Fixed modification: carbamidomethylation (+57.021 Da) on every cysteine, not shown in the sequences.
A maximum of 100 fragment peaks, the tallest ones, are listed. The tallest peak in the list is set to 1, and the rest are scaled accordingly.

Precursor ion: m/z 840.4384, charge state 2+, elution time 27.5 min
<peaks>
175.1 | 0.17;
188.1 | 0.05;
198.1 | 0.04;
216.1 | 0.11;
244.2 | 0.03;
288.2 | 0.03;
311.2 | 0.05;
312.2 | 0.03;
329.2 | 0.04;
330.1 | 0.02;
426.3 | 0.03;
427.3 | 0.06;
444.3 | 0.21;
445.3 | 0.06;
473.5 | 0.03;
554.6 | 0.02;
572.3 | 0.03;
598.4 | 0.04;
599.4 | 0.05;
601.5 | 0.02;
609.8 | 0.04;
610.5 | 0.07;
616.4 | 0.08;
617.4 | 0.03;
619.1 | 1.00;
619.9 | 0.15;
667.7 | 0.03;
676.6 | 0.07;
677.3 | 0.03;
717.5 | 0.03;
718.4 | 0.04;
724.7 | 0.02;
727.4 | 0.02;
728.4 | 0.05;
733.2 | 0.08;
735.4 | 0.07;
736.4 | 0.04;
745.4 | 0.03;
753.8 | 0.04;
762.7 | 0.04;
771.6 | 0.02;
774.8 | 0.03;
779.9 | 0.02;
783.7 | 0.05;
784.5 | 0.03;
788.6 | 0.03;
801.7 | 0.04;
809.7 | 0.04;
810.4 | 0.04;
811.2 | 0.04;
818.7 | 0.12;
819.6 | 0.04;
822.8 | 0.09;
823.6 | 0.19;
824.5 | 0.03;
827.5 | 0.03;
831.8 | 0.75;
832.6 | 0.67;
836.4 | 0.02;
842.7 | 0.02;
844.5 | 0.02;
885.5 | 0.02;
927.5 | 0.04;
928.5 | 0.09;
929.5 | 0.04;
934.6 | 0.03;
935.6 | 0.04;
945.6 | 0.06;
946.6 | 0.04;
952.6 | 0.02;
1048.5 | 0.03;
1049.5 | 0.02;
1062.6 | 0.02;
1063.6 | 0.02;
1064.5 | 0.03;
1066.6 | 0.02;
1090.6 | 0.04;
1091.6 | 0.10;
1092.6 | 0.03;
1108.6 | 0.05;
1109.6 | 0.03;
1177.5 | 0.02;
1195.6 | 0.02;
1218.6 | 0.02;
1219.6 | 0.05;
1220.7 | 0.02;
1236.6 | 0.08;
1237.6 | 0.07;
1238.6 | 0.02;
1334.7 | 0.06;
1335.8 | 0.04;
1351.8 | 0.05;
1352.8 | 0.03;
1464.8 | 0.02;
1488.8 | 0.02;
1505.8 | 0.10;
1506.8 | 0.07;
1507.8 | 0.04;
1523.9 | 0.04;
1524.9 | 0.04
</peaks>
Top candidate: NTIDKYTVEGDLRR (confidence 99%)
Error: -1.0 ppm
Matched intensity: 59%
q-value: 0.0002
Measured neutral mass: 1678.862 Da
Order not shown by the fragments: N1-T2, D4-K5, G10-D11, L12-R13
Fragment ions:
- 175.1: y1
- 188.1: a2
- 198.1: b2-H2O
- 216.1: b2
- 311.2: b3-H2O
- 329.2: b3
- 444.3: y3 or b4
- 572.3: b5
- 598.4: y5-H2O
- 599.4: y5-NH3
- 616.4: y5
- 617.4: y5 M+1
- 619.1: y10^2+ or b11^2+
- 717.5: b6-H2O
- 718.4: b6-NH3
- 727.4: y6-H2O
- 728.4: y6-NH3
- 735.4: b6
- 736.4: b6 M+1
- 745.4: y6
- 827.5: y7-NH3
- 831.8: parent-H2O^2+
- 836.4: b7
- 844.5: y7
- 927.5: y8-H2O
- 928.5: y8-NH3
- 929.5: y8-NH3 M+1
- 935.6: b8
- 945.6: y8
- 946.6: y8 M+1
- 1064.5: b9
- 1090.6: y9-H2O
- 1091.6: y9-NH3
- 1092.6: y9-NH3 M+1
- 1108.6: y9
- 1109.6: y9 M+1
- 1236.6: b11
- 1237.6: b11 M+1
- 1334.7: y11-NH3
- 1335.8: y11-NH3 M+1
- 1351.8: y11
- 1352.8: y11 M+1
- 1464.8: y12
- 1488.8: b13-NH3
- 1505.8: b13
- 1506.8: b13 M+1

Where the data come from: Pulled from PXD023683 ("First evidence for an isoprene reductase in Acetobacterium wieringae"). The sample was digested using trypsin. MS2 spectra: HCD, acquired on Orbitrap Fusion Lumos. Low-resolution MS/MS; allow 0.5 m/z on fragment masses.